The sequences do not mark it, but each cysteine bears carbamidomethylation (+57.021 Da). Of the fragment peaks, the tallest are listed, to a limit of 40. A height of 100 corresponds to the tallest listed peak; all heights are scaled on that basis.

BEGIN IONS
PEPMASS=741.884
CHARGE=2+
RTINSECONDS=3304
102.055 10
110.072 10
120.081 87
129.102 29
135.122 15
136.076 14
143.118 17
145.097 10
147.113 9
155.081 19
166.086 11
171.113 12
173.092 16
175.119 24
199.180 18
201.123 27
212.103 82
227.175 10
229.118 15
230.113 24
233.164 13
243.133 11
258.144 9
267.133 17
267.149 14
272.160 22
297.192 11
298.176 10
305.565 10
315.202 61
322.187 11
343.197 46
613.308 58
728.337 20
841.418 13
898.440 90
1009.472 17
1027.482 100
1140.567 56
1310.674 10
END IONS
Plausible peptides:
1. ATGLIEGLDYQFR (99%)
Mods: none
Molecular formula: C67H103N17O21
Calculated monoisotopic mass: 1481.7514 Da
Protein match: Titin (Ttn, A2ASS6)
Location: 29607-29619
Peak assignments:
102.06 → Imm-E
120.08 → Imm-F
136.08 → Imm-Y
143.12 → internal GL-CO
145.10 → a_2
155.08 → b_2-H2O
171.11 → internal GL
173.09 → b_2
175.12 → y_1
199.18 → internal LI-CO
201.12 → internal LD-CO
212.10 → b_3-H2O
227.18 → internal LI
229.12 → internal LD
230.11 → b_3
243.13 → internal IE
272.16 → internal TGL
315.20 → a_4
322.19 → y_2
343.20 → b_4
613.31 → y_4
728.34 → y_5
841.42 → y_6
898.44 → y_7
1009.47 → y_8-H2O
1027.48 → y_8
1140.57 → y_9
1310.67 → y_11

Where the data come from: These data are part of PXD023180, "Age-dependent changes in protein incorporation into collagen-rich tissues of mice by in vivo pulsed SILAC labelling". The biological source of the sample is Mus musculus. Sample conditions: treatment: pulsed SILAC heavy lysine diet. Protease for the digest: trypsin. The fragmentation method was HCD.